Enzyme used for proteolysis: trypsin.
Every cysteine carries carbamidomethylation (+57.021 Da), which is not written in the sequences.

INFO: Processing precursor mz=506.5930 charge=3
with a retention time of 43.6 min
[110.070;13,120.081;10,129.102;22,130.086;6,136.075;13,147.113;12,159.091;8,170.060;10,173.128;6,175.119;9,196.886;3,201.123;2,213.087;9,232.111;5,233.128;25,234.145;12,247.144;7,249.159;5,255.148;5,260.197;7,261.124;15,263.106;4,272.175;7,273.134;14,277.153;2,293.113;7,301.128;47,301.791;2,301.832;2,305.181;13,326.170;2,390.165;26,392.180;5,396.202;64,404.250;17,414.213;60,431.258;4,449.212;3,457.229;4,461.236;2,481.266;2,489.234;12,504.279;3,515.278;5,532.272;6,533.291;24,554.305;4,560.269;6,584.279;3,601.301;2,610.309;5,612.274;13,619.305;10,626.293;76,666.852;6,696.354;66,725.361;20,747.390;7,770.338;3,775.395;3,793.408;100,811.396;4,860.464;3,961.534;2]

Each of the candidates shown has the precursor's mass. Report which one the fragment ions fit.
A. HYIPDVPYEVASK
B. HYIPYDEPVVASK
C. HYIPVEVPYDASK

HYIPDVPYEVASK, option A. b and y ions matched to peaks: 11 for A, 6 for B and 5 for C.

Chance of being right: 0.99
Fragment annotation: 110.070 [Imm-H], 129.102 [y1-H2O], 130.086 [y1-NH3], 136.075 [Imm-Y], 147.113 [y1], 213.087 [int(PD)], 233.128 [int(PY-CO)], 234.145 [y2], 249.159 [int(YI-CO)], 261.124 [int(PY)], 273.134 [a2], 277.153 [int(YI)], 293.113 [int(YE)], 301.128 [b2], 305.181 [y3], 326.170 [int(IPD)], 390.165 [int(PYE)], 392.180 [int(YEV)], 396.202 [b3-H2O], 404.250 [y4], 414.213 [b3], 489.234 [int(YIPD)], 515.278 [y5-H2O], 533.291 [y5], 560.269 [int(PYEVA)], 626.293 [b5], 696.354 [y6], 725.361 [b6], 775.395 [y7-H2O], 793.408 [y7]